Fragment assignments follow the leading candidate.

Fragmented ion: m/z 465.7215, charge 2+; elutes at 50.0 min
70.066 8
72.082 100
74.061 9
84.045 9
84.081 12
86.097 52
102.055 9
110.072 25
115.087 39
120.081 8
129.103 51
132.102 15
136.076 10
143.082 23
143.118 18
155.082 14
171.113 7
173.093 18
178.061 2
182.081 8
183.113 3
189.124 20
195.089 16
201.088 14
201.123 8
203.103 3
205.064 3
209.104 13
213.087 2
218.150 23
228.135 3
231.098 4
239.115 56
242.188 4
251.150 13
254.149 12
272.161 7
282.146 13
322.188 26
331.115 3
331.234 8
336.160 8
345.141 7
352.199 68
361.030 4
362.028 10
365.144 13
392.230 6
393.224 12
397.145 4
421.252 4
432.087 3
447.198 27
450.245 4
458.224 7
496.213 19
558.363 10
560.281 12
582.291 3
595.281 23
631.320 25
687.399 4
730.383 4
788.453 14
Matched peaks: y1 +L 132.102 | y2 +G 189.124 | y3 +M[Oxidation] 336.160 | b2 +GH 195.089 | b4 +SD 397.145 | b5 +V 496.213 | b6 +V 595.281 | y2-H2O 171.113 | y3-CH4SO 272.161 | y6-H2O 631.320 | imm. V 72.082 | imm. L/I 86.097 | imm. H 110.072
ID: GHSDVVM[Oxidation]GL (very high, 99%)
PTMs: oxidation on M7 | Elemental formula: C38H63N11O14S | Precursor error: +0.8 ppm | Bonds covered: 6 of 8 | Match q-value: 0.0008 | Species: Homo sapiens | Order taken from the database: G1-H2, S3-D4

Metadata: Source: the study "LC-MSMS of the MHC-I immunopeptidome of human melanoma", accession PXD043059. The specimen is from Homo sapiens. Sample details: extract: MHC class I immunoprecipitated peptides. Proteolytic digestion was not part of the sample preparation. Spectra from orbitrap.